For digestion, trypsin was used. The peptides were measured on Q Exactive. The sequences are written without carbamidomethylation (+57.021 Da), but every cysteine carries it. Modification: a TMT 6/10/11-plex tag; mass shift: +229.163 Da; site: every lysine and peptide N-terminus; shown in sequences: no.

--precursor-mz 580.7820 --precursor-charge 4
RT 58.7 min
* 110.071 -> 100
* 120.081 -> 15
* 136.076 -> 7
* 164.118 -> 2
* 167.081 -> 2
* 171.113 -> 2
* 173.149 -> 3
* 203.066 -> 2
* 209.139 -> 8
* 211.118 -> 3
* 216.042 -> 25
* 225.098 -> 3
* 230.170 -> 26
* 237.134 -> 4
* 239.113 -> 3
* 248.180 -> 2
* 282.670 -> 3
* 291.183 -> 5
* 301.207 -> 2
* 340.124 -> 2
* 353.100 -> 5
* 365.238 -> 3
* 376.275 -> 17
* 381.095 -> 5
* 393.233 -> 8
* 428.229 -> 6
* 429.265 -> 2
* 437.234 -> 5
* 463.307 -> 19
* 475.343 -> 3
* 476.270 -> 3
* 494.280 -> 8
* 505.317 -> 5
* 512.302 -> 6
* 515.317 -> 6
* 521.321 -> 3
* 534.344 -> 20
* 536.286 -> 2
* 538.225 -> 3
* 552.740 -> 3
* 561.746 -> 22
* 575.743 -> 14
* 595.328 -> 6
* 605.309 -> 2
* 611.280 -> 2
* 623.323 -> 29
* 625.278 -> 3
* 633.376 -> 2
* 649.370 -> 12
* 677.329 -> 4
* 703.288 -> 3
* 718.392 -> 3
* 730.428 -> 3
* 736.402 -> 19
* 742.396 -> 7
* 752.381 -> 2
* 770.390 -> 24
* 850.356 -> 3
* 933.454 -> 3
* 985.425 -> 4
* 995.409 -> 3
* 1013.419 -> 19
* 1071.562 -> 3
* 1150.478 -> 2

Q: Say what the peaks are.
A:
y1+ +K 376.275
y2+ +S 463.307
y3+ +A 534.344
y4+ +D 649.370
y5+ +S 736.402
y6++ +H 437.234
y8+ +PT 1071.562
y8++ 536.286
b1+ +Y 393.233
b2+ +T 494.280
b3+ +E 623.323
b4+ +F 770.390
b5+ +Y(ph) 1013.419
b6+ +H 1150.478
b6++ 575.743
b7++ +V 625.278
y5-H2O+ 718.392
y6-H2O++ 428.229
b2-H2O+ 476.270
b3-H2O+ 605.309
b4-H2O+ 752.381
b5-H2O+ 995.409
a1+ 365.238
a3+ 595.328
a4+ 742.396
a5+ 985.425
internal SD 203.066
internal HV-CO 209.139
internal TH-CO 211.118
internal HS 225.098
internal HV 237.134
internal TH 239.113
internal HSD 340.124
internal Y(ph)H-CO 353.100
internal Y(ph)H 381.095
internal PTHSD 538.225
imm. H 110.071
imm. F 120.081
imm. Y 136.076
imm. Y(ph) 216.042
whole tag 230.170

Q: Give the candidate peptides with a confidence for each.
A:
1. YTEFY(ph)HVPTHSDASK (0.99)